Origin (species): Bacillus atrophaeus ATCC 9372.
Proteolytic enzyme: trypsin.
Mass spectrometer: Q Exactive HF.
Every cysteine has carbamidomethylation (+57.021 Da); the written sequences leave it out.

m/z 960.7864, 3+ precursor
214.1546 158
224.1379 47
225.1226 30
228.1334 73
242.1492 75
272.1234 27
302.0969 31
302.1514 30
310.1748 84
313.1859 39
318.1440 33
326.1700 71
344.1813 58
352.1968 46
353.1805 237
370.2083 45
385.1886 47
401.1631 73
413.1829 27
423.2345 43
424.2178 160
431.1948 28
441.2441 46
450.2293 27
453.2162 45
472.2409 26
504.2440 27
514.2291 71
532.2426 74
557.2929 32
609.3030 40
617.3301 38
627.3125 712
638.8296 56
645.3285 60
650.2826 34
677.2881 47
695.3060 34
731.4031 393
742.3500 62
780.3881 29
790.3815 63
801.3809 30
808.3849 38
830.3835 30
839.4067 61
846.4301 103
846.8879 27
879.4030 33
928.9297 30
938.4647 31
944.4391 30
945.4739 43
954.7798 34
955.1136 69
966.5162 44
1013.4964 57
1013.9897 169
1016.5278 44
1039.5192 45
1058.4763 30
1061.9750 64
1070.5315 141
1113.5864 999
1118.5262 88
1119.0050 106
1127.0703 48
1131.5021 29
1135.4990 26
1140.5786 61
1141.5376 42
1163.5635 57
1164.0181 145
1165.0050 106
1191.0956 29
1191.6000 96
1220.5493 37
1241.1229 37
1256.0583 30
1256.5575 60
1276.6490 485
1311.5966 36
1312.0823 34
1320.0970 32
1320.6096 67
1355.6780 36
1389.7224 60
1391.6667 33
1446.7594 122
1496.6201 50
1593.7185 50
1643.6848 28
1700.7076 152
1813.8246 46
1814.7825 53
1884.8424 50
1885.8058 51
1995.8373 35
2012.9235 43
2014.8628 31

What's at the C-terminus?
K, that is, lysine.

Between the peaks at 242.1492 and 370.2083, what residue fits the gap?
Observed 128.0591, residue mass 128.0586, matched to glutamine (Q).

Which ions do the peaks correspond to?
a2 at 214.1546, b2-H2O at 224.1379, b2-NH3 at 225.1226, b2 at 242.1492, y2 at 310.1748, int(IQA) at 313.1859, int(PGY) at 318.1440, b3-H2O at 352.1968, b3-NH3 at 353.1805, b3 at 370.2083, b4-H2O at 423.2345, b4-NH3 at 424.2178, b4 at 441.2441, y5 at 627.3125, y6 at 742.3500, b14-NH3 2+ at 846.8879, y14 2+ at 879.4030, y8 at 944.4391, precursor-H2O 3+ at 954.7798, precursor-NH3 3+ at 955.1136, y9 at 1058.4763, y17 2+ at 1061.9750, b19-H2O 2+ at 1118.5262, b19-NH3 2+ at 1119.0050, y18 2+ at 1135.4990, y19 2+ at 1164.0181, y20 2+ at 1220.5493, y21 2+ at 1256.0583, y21 2+ 13C at 1256.5575, y22-NH3 2+ at 1311.5966, y22 2+ at 1320.0970, y22 2+ 13C at 1320.6096

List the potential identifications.
QIQALGFSYDWDREINTTDPGYYK
Confidence in the match: 0.99
Next best: nothing close

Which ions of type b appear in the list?
b2, b3 and b4.

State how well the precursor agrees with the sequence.
The m/z should be 960.7874 in theory, so the error is -1.0 ppm.

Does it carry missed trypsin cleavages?
Cleavage was missed after R13, for a total of 1.